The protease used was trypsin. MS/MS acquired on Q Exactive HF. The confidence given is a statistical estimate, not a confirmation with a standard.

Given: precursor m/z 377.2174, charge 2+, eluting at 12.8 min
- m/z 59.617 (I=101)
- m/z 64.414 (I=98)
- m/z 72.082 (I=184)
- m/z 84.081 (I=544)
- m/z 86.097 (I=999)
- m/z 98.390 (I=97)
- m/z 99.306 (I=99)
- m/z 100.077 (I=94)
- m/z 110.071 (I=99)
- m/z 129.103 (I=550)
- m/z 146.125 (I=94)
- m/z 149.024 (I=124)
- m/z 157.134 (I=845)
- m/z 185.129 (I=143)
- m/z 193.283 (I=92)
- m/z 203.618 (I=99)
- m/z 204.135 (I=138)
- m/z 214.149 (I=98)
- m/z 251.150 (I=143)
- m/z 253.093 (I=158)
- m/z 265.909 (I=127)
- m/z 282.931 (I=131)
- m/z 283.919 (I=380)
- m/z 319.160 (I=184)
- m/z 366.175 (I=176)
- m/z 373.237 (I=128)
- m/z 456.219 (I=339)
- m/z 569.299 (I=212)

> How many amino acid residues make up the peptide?
7 residues.

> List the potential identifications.
AIIHDGK [secure]

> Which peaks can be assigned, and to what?
84.081 [immonium K-NH3]; 86.097 [immonium L/I]; 110.071 [immonium H]; 129.103 [y1-H2O]; 157.134 [a2]; 185.129 [b2]; 204.135 [y2]; 251.150 [internal-IH]; 253.093 [internal-HD]; 319.160 [y3]; 366.175 [internal-IHD]; 456.219 [y4]; 569.299 [y5]

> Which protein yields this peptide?
Oxidoreductase (BATR1942_07305, A0ABN3Z8R7), residues 3 to 9.